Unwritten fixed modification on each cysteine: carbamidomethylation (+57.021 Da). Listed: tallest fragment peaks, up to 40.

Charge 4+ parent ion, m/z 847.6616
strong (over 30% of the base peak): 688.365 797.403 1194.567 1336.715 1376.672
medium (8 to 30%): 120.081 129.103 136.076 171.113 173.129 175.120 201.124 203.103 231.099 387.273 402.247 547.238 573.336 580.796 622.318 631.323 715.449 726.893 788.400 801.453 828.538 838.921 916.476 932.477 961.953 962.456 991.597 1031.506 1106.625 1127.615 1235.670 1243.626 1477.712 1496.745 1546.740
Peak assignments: none made
Best candidate: not identified
Measured neutral mass: 3386.617 Da

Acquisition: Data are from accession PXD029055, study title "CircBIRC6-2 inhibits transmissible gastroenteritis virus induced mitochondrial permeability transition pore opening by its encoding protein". Source species: Sus scrofa domesticus. The sample: strain: IPEC-J2; material: cells; genotype: overexpression of Flag-BIRC6-236aa; treatment: TGEV infection; dose: 1 MOI; time: 12 h after infection; extract: anti-Flag immunoprecipitate. Proteins were digested with trypsin. Note that the data were acquired on Orbitrap Fusion Lumos with HCD fragmentation.